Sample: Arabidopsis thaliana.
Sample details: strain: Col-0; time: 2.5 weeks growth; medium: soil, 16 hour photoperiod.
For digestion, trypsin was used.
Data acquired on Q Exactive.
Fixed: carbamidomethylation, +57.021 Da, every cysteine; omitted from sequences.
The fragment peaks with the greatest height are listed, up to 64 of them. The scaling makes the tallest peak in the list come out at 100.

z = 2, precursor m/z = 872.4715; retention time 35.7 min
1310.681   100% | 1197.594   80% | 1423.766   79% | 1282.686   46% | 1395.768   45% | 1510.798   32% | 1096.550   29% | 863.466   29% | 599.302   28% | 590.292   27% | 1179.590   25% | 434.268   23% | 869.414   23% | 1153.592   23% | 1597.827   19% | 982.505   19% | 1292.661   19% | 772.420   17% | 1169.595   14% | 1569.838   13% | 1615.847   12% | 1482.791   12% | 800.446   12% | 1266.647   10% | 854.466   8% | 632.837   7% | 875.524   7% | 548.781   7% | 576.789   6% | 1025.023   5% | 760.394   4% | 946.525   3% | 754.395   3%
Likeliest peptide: ASYLRYDLNTIISSK (prob. 99%)
PTMs: none; Formula: C78H126N20O25; Theoretical neutral mass: 1742.9203 Da; Precursor error: +4.7 ppm; Matched intensity: 85%; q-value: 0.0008; Precursor neutral mass: 1742.928 Da; Order taken from the database: A1-Y6
Marked peaks: 434.268: y4; 548.781: b9(2+); 590.292: b10-H2O(2+); 599.302: b10(2+); 754.395: b6; 863.466: precursor-H2O(2+); 869.414: b7; 875.524: y8; 982.505: b8; 1096.550: b9; 1169.595: a10; 1179.590: b10-H2O; 1197.594: b10; 1282.686: a11; 1292.661: b11-H2O; 1310.681: b11; 1395.768: a12; 1423.766: b12; 1510.798: b13; 1569.838: a14; 1597.827: b14